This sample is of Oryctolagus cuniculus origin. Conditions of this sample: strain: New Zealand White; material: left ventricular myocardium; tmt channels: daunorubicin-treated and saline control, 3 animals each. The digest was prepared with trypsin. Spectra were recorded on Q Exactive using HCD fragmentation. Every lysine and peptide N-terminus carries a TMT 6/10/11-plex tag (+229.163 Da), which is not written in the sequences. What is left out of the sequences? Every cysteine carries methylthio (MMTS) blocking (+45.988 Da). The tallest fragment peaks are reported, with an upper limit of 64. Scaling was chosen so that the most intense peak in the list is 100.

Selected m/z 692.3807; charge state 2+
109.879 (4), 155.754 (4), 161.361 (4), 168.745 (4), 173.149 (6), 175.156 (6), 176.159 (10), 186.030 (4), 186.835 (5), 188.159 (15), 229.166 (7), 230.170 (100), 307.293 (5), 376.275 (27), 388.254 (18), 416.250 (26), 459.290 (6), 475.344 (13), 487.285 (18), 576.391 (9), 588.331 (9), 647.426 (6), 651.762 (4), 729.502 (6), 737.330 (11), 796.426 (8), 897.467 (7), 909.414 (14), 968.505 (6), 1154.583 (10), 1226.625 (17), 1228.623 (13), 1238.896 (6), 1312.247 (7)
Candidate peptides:
#1 WATCATVK - secure, 99%
PTMs: only the fixed ones | Explained intensity: 67% | Bond coverage: 7 of 7 | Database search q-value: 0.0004 | Source protein: Titin (Q28733) | Protein positions: 4027-4034 | Measured neutral mass: 1382.747 Da
Peaks accounted for:
230.170: tag ion
376.275: y1
388.254: a1
416.250: b1
459.290: a2
475.344: y2
487.285: b2
576.391: y3
588.331: b3
647.426: y4
737.330: b4
796.426: y5
897.467: y6
909.414: b6
968.505: y7